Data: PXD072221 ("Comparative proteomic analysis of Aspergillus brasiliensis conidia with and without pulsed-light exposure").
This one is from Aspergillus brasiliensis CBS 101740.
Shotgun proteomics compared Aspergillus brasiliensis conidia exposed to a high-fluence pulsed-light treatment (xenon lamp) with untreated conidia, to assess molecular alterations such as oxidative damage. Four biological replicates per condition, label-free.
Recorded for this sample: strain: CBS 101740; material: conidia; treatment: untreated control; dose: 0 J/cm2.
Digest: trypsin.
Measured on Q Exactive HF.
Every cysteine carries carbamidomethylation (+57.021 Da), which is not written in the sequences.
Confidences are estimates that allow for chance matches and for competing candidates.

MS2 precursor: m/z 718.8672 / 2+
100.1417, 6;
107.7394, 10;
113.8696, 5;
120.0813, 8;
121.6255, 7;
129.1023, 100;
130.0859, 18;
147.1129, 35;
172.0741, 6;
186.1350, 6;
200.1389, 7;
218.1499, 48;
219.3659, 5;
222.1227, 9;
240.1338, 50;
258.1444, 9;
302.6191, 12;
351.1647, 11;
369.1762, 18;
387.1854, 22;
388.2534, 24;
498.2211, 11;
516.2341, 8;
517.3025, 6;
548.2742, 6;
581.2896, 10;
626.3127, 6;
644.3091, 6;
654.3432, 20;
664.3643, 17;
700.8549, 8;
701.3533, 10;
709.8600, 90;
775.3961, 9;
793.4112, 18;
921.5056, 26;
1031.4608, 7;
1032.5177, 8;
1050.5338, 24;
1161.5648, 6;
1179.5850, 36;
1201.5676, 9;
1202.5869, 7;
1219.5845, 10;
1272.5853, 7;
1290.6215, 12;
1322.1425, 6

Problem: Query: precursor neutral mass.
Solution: In daltons, 1435.720, from (m/z − 1.00728) × 2.

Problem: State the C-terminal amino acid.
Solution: Lysine, written K.

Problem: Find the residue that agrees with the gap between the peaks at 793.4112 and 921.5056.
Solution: Taking the difference yields 128.0944, in agreement with lysine (K), residue mass 128.0950.

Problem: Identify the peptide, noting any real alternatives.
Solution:
* EKEEKEFEGLAK [very high]

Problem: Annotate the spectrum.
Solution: 120.0813 [Imm-F]; 129.1023 [y1-18]; 130.0859 [y1-17]; 147.1129 [y1]; 200.1389 [y2-18]; 218.1499 [y2]; 240.1338 [b2-18]; 258.1444 [b2]; 369.1762 [b3-18]; 387.1854 [b3]; 388.2534 [y4]; 498.2211 [b4-18]; 516.2341 [b4]; 517.3025 [y5]; 581.2896 [y10-18^2+]; 626.3127 [b5-18]; 654.3432 [y11^2+]; 664.3643 [y6]; 709.8600 [parent-18^2+]; 775.3961 [y7-18]; 793.4112 [y7]; 921.5056 [y8]; 1031.4608 [b8-18]; 1032.5177 [y9-18]; 1050.5338 [y9]; 1161.5648 [y10-18]; 1179.5850 [y10]; 1201.5676 [b10-18]; 1219.5845 [b10]; 1272.5853 [b11-18]; 1290.6215 [b11]